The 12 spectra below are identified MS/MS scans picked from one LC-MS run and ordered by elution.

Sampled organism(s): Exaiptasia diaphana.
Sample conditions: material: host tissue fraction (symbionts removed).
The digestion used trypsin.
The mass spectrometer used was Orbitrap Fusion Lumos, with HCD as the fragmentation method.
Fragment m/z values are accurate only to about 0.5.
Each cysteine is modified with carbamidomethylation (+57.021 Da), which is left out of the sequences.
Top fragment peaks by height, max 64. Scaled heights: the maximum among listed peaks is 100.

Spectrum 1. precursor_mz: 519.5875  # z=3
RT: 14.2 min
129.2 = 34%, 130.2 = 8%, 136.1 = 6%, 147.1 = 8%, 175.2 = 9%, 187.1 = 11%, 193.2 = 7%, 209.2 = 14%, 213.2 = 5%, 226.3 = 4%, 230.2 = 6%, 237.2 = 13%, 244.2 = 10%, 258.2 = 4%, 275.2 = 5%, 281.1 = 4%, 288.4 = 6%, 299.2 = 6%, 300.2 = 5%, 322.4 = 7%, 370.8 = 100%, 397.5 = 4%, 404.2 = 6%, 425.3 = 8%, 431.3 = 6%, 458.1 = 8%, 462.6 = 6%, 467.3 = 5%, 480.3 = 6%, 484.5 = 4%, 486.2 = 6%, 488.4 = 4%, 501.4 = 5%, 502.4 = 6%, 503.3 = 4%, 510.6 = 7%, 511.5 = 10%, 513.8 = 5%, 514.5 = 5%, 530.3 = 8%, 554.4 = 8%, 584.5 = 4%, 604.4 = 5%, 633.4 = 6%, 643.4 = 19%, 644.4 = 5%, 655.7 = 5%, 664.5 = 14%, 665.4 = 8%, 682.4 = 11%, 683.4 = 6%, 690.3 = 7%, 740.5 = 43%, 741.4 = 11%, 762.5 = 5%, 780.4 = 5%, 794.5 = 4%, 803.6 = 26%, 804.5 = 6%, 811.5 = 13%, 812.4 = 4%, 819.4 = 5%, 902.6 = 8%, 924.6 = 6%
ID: TKCNELEQEHIR
Match probability: 0.99
Not ruled out: none found
Peak labels:
175.2: y1
230.2: b2
288.4: y2
425.3: y3
502.4: b8(2+)
554.4: y4
584.5: y9(2+)
633.4: b5
664.5: y10(2+)
682.4: y5
683.4: y5 iso1
811.5: y6
812.4: y6 iso1
924.6: y7

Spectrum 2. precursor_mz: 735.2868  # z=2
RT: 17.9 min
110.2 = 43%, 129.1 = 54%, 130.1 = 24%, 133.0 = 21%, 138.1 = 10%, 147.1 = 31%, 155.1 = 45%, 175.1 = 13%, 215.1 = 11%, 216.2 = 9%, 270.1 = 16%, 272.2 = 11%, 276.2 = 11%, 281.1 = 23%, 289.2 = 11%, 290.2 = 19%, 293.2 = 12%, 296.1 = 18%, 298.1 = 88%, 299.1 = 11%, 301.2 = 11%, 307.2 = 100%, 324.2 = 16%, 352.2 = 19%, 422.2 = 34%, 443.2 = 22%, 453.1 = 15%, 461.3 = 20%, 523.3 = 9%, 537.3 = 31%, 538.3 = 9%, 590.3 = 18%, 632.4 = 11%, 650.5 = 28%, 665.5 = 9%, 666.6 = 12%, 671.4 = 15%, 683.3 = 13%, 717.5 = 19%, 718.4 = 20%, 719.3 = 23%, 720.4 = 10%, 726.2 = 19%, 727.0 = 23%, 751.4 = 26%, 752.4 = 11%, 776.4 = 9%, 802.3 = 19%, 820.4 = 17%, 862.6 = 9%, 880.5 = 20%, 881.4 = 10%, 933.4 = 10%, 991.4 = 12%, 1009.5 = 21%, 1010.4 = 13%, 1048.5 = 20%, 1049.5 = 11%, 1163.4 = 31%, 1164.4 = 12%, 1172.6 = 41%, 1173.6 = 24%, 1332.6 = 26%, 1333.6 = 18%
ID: HCYEETLDDCK
Match probability: 0.99
Not ruled out: none found
Peak labels:
129.1: y1-H2O
147.1: y1
270.1: a2
289.2: y2-H2O
290.2: y2-NH3
298.1: b2
307.2: y2
422.2: y3
443.2: b3-H2O
461.3: b3
537.3: y4
538.3: y4 iso1
590.3: b4
650.5: y5
719.3: b5
720.4: b5 iso1
726.2: prec-H2O(2+)
751.4: y6
752.4: y6 iso1
802.3: b6-H2O
820.4: b6
880.5: y7
881.4: y7 iso1
933.4: b7
1009.5: y8
1010.4: y8 iso1
1048.5: b8
1049.5: b8 iso1
1163.4: b9
1164.4: b9 iso1
1172.6: y9
1173.6: y9 iso1
1332.6: y10
1333.6: y10 iso1

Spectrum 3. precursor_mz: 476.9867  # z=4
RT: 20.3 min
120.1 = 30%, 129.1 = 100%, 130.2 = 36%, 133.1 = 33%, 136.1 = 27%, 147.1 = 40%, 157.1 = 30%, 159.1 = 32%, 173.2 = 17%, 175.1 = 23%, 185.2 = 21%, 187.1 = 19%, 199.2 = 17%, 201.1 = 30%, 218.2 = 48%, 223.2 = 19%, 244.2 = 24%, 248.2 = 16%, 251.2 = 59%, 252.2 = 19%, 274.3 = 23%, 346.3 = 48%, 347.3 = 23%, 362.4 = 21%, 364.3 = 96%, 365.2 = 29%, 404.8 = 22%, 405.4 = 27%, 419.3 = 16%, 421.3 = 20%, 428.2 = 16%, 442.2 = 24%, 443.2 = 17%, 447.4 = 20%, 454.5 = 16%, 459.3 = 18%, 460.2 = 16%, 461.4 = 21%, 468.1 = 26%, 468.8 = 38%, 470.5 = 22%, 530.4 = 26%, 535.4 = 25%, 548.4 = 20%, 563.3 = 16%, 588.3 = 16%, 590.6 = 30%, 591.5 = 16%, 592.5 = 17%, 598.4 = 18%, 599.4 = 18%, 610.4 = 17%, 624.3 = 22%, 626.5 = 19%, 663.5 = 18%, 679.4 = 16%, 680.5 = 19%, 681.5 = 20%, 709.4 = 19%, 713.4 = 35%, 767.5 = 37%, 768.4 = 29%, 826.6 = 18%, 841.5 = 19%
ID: HLIPSCQDLKDHQDAK
Match probability: 0.99
Not ruled out: none found
Peak labels:
129.1: y1-H2O
147.1: y1
218.2: y2
223.2: a2
251.2: b2
346.3: b3-H2O
364.3: b3
365.2: b3 iso1
421.3: y7(2+)
461.4: y4 or b4
530.4: b5-H2O
535.4: y9(2+)
548.4: b5
598.4: y5
679.4: y11(2+)
680.5: a6
713.4: y6
841.5: y7

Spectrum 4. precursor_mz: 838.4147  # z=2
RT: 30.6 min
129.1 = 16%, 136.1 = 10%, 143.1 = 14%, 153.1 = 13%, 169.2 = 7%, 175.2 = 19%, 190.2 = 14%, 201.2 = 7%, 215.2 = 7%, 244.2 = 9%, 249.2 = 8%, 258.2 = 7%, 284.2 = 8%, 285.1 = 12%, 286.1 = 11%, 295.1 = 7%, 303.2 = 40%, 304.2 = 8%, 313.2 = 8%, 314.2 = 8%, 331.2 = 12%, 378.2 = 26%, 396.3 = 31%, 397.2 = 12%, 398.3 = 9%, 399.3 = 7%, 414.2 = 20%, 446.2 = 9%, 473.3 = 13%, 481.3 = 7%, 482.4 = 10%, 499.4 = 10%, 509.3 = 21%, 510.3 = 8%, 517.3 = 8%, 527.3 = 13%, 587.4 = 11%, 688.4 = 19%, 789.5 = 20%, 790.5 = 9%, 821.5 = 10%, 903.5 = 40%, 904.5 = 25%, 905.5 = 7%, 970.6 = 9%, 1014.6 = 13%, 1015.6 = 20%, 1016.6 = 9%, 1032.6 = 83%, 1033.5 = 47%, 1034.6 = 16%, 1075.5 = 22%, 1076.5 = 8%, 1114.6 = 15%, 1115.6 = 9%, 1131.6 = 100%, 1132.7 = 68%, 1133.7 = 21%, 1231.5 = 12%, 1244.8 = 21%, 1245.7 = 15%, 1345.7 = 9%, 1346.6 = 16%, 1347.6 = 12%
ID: EGGSTIVENTTNGIQR
Match probability: 0.99
Not ruled out: none found
Peak labels:
169.2: b2-H2O
175.2: y1
244.2: b3
285.1: y2-H2O
303.2: y2
313.2: b4-H2O
331.2: b4
414.2: b5-H2O
473.3: y4
517.3: a6
527.3: b6-H2O
587.4: y5
688.4: y6
789.5: y7
790.5: y7 iso1
903.5: y8
904.5: y8 iso1
1015.6: y9-NH3
1016.6: y9-NH3 iso1
1032.6: y9
1033.5: y9 iso1
1114.6: y10-NH3
1115.6: y10-NH3 iso1
1131.6: y10
1132.7: y10 iso1
1244.8: y11
1245.7: y11 iso1
1345.7: y12

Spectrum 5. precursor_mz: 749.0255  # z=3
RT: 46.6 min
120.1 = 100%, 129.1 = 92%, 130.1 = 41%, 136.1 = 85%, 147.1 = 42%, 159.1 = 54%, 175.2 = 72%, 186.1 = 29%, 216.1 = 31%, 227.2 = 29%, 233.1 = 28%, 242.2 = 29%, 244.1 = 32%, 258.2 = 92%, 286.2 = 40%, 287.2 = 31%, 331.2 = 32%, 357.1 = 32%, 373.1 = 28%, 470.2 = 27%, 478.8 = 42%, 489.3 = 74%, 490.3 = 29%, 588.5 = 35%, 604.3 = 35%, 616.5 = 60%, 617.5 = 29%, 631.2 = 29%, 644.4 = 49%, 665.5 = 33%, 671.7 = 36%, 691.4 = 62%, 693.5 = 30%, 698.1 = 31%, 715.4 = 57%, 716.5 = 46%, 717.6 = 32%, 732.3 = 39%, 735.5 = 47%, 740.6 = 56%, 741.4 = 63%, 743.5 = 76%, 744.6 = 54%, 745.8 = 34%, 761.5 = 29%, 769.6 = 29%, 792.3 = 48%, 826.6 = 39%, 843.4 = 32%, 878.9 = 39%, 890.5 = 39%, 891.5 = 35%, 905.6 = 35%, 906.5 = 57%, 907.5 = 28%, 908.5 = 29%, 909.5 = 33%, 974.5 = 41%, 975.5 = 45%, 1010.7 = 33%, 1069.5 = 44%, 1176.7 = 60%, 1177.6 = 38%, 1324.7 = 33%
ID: RPYLNVFGNDYNTSDGTGVR
Match probability: 0.99
Not ruled out: none found
Peak labels:
120.1: Imm-F
129.1: a1
136.1: Imm-Y
175.2: y1
331.2: y3
489.3: y5
490.3: y5 iso1
604.3: y6
644.4: b5
691.4: y7
743.5: b6
769.6: b13-NH3(2+)
792.3: y8
878.9: b15(2+)
890.5: b7
906.5: y9
1069.5: y10
1176.7: b10
1177.6: b10 iso1

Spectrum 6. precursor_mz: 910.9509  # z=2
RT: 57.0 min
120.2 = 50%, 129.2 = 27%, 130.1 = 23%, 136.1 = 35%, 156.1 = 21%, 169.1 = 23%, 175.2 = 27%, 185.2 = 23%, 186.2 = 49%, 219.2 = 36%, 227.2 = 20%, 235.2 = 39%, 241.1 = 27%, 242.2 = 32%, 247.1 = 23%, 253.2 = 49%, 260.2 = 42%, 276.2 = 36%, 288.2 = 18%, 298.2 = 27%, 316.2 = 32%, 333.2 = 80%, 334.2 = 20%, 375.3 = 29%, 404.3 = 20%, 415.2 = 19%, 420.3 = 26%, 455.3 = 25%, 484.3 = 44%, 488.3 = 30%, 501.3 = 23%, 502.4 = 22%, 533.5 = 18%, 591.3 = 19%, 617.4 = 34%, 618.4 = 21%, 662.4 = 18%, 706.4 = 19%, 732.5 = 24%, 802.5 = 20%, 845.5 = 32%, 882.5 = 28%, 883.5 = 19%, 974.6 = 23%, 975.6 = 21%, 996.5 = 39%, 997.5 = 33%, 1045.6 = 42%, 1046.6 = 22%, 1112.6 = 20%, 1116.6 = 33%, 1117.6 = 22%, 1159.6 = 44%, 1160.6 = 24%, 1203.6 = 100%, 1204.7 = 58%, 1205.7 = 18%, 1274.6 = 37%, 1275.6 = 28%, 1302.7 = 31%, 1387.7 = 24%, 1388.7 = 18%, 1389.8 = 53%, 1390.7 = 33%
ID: GQM(ox)VSVSAAELDELDLK
Match probability: 0.99
Not ruled out: none found
Peak labels:
129.2: y1-H2O
169.1: b2-NH3
186.2: b2
242.2: y2-H2O
260.2: y2
316.2: b3-NH3
333.2: b3
375.3: y3
404.3: a4
415.2: b4-NH3
488.3: y4
501.3: b5-H2O
617.4: y5
618.4: b6
732.5: y6
845.5: y7
882.5: y16(2+)
974.6: y8
1045.6: y9
1046.6: y9 iso1
1116.6: y10
1117.6: y10 iso1
1203.6: y11
1302.7: y12
1389.8: y13
1390.7: y13 iso1

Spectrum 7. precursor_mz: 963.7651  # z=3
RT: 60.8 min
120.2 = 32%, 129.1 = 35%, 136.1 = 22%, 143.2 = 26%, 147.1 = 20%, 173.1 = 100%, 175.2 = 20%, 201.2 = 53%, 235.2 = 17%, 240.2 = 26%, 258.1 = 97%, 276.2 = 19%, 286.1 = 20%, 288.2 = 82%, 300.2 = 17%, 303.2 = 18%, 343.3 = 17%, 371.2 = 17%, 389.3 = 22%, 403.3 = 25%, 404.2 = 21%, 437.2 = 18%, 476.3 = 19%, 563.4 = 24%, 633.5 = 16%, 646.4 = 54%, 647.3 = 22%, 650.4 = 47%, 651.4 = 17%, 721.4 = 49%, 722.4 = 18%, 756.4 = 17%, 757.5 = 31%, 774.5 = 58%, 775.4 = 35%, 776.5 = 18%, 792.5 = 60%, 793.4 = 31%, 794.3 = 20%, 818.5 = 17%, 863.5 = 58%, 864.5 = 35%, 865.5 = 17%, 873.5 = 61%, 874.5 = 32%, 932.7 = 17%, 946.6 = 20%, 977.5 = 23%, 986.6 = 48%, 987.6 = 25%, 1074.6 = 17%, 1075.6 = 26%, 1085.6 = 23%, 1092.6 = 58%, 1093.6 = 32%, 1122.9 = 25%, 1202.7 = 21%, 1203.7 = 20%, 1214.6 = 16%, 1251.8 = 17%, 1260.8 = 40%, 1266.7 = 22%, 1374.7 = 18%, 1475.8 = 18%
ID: SLGLDCDCQDLHTCEVLVQGADDLR
Match probability: 0.99
Not ruled out: none found
Peak labels:
173.1: a2
175.2: y1
201.2: b2
240.2: b3-H2O
258.1: b3
288.2: y2
343.3: a4
371.2: b4
403.3: y3
437.2: y8(2+)
646.4: y6
647.3: y6 iso1
756.4: y7-H2O
774.5: y7
775.4: y7 iso1
863.5: y15(2+)
873.5: y8
874.5: y8 iso1
986.6: y9
987.6: y9 iso1
1085.6: y10
1122.9: y19(2+) or b19(2+)
1202.7: y20(2+)
1214.6: y11
1374.7: y12
1475.8: y13

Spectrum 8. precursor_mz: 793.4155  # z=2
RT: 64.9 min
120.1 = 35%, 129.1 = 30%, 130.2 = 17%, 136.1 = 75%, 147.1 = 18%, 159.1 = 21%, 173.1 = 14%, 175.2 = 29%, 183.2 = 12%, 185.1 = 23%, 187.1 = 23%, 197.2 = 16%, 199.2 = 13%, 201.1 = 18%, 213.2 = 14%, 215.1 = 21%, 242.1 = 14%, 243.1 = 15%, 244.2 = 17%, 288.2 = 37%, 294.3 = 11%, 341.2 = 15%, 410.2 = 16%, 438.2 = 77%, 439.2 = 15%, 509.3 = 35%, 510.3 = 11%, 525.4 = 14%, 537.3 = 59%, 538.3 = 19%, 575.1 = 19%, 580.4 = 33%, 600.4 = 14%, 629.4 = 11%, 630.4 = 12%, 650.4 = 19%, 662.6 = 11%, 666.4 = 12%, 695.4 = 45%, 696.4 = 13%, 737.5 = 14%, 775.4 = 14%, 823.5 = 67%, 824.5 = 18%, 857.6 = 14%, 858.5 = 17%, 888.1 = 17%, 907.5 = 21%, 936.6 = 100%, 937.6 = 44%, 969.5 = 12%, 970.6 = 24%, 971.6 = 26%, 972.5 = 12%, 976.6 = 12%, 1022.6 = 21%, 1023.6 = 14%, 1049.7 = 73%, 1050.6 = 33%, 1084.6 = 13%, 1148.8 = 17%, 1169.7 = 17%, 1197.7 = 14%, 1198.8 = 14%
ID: (pyro)-QYYVILKDYELR
Match probability: 0.99
Not ruled out: none found
Peak labels:
136.1: Imm-Y
175.2: y1
288.2: y2
410.2: a3
438.2: b3
439.2: b3 iso1
509.3: a4
525.4: y8(2+)
537.3: b4
538.3: b4 iso1
575.1: y9(2+)
580.4: y4
650.4: b5
695.4: y5
696.4: y5 iso1
823.5: y6
824.5: y6 iso1
936.6: y7
937.6: y7 iso1
1049.7: y8
1050.6: y8 iso1
1148.8: y9
1169.7: b9

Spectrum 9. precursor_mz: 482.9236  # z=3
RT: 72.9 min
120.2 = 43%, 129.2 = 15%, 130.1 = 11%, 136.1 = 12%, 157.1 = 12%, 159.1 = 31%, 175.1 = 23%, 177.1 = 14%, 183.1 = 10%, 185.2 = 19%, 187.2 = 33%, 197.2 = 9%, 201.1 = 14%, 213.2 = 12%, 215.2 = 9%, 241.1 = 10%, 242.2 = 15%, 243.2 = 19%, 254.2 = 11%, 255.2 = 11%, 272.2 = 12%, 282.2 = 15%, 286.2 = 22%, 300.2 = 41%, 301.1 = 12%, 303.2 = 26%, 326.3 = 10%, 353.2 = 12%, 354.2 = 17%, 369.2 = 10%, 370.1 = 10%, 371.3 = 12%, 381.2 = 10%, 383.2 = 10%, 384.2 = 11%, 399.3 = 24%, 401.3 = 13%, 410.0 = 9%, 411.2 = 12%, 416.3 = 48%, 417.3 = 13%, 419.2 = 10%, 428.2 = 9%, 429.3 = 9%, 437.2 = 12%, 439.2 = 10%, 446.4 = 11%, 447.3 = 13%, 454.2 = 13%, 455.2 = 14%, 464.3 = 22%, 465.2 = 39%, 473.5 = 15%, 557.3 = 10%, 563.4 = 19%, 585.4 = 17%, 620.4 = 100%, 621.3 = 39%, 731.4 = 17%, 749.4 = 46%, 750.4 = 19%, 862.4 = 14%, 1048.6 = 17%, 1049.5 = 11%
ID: DAIVGELEGFLQR
Match probability: 0.99
Not ruled out: none found
Peak labels:
120.2: Imm-F
159.1: a2
175.1: y1
187.2: b2
272.2: a3
282.2: b3-H2O or y4(2+)
286.2: y2-NH3
300.2: b3
303.2: y2
371.3: a4
381.2: b4-H2O
399.3: b4
416.3: y3
417.3: y3 iso1
563.4: y4
585.4: b6
620.4: y5
621.3: y5 iso1
749.4: y6
750.4: y6 iso1
862.4: y7
1048.6: y9
1049.5: y9 iso1

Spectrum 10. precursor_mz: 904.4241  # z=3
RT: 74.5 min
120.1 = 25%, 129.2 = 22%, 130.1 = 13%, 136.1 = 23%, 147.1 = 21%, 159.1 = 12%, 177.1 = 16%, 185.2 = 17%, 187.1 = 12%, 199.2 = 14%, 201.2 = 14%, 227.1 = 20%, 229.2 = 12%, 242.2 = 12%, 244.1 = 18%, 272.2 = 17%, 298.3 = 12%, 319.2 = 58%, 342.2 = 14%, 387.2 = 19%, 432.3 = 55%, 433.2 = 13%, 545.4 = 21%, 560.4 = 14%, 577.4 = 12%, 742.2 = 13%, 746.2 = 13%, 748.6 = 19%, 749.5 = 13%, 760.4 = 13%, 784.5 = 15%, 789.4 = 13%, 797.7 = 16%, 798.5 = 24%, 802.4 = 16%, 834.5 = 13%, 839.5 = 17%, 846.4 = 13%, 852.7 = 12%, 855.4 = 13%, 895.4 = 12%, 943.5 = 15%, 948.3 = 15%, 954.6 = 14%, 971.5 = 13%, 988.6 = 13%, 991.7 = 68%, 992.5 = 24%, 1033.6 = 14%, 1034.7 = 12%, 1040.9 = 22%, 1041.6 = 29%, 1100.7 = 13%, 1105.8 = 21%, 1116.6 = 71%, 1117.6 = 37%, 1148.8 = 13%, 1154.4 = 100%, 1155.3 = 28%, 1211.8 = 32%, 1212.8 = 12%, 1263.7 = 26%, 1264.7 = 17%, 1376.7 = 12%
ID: ECDPEVSEVLRDAGAEDYVALFAR
Match probability: 0.90
Not ruled out: none found
Peak labels:
120.1: Imm-F
136.1: Imm-Y
229.2: y2-NH3
272.2: b2-H2O
387.2: b3-H2O
560.4: y5-NH3
577.4: y5
789.4: a7
839.5: y7
948.3: y17(2+)
954.6: y8
991.7: y18(2+)
1105.8: y20(2+)
1154.4: y21(2+) or y10
1211.8: y22(2+) or y11

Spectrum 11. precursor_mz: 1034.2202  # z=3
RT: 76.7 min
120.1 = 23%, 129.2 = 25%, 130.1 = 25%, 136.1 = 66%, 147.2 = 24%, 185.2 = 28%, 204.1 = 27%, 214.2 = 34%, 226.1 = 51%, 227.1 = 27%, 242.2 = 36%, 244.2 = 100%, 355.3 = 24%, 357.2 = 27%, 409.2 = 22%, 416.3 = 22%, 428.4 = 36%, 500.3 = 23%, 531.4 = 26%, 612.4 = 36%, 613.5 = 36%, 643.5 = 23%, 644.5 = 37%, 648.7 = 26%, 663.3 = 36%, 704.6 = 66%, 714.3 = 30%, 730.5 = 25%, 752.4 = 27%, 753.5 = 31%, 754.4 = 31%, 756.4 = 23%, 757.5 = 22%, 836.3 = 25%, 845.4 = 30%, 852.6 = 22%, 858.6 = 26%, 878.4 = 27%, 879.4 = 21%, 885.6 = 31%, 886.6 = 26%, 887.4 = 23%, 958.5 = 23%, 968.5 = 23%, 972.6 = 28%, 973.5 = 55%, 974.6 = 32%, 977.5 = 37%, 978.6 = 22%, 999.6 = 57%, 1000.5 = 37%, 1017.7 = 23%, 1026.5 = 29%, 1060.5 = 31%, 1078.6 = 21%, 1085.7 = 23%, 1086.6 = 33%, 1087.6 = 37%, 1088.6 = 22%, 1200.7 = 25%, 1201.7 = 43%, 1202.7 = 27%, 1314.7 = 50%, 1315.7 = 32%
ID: IAYPKPGTGNPEVTVYVIDLDTLTDALPK
Match probability: 0.99
Not ruled out: none found
Peak labels:
129.2: y1-H2O
136.1: Imm-Y
147.2: y1
185.2: b2
226.1: y2-H2O
244.2: y2
357.2: y3
428.4: y4
500.3: b10(2+)
613.5: b12(2+)
644.5: y6
704.6: b14-H2O(2+)
757.5: y7
858.6: y8
885.6: b9
973.5: y9
974.6: y9 iso1
999.6: b10
1000.5: b10 iso1
1078.6: b11-H2O
1086.6: y10
1201.7: y11
1202.7: y11 iso1
1314.7: y12
1315.7: y12 iso1

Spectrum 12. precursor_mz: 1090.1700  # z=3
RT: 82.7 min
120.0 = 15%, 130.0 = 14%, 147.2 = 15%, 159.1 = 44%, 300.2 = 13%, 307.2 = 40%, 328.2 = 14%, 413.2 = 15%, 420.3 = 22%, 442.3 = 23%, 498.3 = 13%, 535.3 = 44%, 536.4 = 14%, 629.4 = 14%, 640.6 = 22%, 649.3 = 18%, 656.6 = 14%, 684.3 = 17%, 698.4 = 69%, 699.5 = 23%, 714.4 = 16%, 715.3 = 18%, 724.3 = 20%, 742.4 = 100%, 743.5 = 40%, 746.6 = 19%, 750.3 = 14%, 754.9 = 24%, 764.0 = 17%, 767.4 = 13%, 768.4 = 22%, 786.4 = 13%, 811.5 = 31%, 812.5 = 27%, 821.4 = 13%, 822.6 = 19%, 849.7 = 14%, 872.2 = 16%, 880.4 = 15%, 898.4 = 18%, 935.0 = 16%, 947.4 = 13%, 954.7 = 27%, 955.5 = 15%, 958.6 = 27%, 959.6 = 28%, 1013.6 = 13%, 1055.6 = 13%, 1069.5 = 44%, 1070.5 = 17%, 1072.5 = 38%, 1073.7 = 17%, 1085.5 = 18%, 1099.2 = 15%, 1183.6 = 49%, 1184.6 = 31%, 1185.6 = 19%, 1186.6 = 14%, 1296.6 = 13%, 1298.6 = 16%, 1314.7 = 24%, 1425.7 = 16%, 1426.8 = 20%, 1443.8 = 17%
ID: EDDRLLPDDNLETLWENQNFIYDLCK
Match probability: 0.99
Not ruled out: none found
Peak labels:
120.0: Imm-F
147.2: y1
159.1: Imm-W
307.2: y2
420.3: y3
498.3: b4-H2O
535.3: y4
536.4: y4 iso1
629.4: b5
698.4: y5
699.5: y5 iso1
714.4: a6
742.4: b6
743.5: b6 iso1
754.9: b13-H2O(2+)
764.0: b13(2+)
811.5: y6
822.6: b7-NH3
872.2: y13(2+)
954.7: b8
955.5: b8 iso1
958.6: y7
1055.6: y8-NH3
1069.5: b9
1070.5: b9 iso1
1072.5: y8
1073.7: y8 iso1
1099.2: b18(2+)
1183.6: b10
1184.6: b10 iso1
1296.6: b11
1314.7: y10
1443.8: y11